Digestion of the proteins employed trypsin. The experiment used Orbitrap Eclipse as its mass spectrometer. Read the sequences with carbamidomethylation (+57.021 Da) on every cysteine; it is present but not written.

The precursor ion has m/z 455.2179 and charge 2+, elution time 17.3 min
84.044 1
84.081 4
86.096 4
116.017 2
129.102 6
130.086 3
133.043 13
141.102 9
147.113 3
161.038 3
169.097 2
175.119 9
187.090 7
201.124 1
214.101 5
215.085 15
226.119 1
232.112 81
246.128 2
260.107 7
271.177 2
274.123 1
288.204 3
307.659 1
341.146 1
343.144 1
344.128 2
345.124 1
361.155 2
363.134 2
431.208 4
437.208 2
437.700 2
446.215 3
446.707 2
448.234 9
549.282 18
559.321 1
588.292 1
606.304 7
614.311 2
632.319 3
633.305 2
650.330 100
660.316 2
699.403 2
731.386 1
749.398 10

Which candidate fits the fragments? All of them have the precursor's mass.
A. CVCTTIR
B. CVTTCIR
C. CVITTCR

Answer: B
Counting the matched b and y ions gives 5 for A, 8 for B and 4 for C.

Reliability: 99%
Fragment assignments:
175.119	y1
288.204	y2
448.234	y3
549.282	y4
650.330	y5
749.398	y6
260.107	b2
361.155	b3
271.177	y2-NH3
431.208	y3-NH3
632.319	y5-H2O
633.305	y5-NH3
731.386	y6-H2O
343.144	b3-H2O
133.043	a1
232.112	a2
446.215	parent-H2O++
446.707	parent-NH3++
201.124	internal-VT
246.128	internal-CI-CO
274.123	internal-CI
345.124	internal-TTC-H2O
363.134	internal-TTC
86.096	imm L/I